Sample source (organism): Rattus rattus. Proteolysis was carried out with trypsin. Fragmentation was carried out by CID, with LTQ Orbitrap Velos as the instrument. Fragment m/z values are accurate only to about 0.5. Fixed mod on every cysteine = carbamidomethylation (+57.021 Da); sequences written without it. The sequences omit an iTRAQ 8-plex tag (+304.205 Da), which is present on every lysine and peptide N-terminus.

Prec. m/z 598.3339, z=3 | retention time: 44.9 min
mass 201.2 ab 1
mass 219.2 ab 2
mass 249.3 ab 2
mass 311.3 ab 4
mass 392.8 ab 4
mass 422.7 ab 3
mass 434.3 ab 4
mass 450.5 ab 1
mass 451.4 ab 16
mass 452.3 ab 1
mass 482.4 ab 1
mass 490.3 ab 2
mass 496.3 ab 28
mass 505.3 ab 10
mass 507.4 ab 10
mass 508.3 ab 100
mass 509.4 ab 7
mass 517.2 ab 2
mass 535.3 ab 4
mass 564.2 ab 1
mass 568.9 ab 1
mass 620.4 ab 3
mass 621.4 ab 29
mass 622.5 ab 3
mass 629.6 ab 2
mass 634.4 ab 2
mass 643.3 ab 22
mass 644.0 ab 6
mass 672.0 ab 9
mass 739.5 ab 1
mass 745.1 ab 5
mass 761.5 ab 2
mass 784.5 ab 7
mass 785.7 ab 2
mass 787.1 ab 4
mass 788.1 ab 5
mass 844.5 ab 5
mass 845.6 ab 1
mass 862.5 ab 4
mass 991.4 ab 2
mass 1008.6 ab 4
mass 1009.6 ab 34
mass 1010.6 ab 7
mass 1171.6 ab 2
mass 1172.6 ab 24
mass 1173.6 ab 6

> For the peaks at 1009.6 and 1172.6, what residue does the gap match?
The difference is 163.0, which corresponds to tyrosine (Y), residue mass 163.1.

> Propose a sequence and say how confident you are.
ETPETFYIGK
Confidence: 0.99

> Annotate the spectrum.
{"y1": 451.4, "y2": 508.3, "y3": 621.4, "y3 2+": 311.3, "y4": 784.5, "y4 2+": 392.8, "b1": 434.3, "b2": 535.3, "b4": 761.5, "b5": 862.5, "b6": 1009.6, "b6 2+": 505.3, "b7": 1172.6, "b8 2+": 643.3, "y2-H2O": 490.3, "b5-H2O": 844.5, "b5-H2O 2+": 422.7, "b6-H2O 2+": 496.3, "a2": 507.4, "y1 13C": 452.3, "y2 13C": 509.4, "y3 13C": 622.5, "y4 13C": 785.7, "b5-H2O 13C": 845.6, "b6 13C": 1010.6, "b7 13C": 1173.6}